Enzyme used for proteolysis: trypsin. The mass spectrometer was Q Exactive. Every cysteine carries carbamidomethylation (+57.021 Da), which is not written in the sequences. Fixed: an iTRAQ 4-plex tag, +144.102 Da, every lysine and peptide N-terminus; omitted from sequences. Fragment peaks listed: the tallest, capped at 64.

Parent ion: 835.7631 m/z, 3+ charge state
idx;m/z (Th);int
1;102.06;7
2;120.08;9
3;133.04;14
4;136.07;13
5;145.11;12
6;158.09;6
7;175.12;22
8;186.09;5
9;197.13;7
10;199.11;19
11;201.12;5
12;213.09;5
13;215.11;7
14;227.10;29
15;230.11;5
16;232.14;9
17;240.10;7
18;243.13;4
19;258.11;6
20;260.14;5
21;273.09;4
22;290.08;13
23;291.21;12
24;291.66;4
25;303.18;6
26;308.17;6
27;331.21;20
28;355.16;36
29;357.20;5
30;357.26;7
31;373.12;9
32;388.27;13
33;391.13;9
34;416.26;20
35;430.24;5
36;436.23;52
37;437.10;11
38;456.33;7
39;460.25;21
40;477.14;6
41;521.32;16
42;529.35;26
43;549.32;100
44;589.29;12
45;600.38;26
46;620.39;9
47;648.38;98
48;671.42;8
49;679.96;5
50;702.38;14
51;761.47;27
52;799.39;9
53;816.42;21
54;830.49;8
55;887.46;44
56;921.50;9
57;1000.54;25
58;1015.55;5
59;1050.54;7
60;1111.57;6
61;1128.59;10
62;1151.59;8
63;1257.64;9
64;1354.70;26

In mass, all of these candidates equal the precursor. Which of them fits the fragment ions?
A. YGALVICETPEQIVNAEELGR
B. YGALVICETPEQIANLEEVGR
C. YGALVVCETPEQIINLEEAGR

B fits best.

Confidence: secure, 99%
Explained peaks:
102.06  immonium E
133.04  immonium C(cam)
136.07  immonium Y
145.11  cleaved tag
158.09  y1-NH3
175.12  y1
186.09  internal AN
199.11  internal TP
215.11  y2-NH3
227.10  internal PE
230.11  internal EQ-CO
232.14  y2
240.10  internal EQ-H2O
243.13  internal LE
258.11  internal EQ
290.08  internal CE
308.17  b1
331.21  y3
355.16  internal PEQ
373.12  internal CET-H2O
391.13  internal CET
436.23  b3
460.25  y4
521.32  a4
549.32  b4
589.29  y5
620.39  a5
648.38  b5
702.38  y6
761.47  b6
799.39  y7-NH3
816.42  y7
887.46  y8
921.50  b7
1000.54  y9
1050.54  b8
1111.57  y10-NH3
1128.59  y10
1151.59  b9
1257.64  y11
1354.70  y12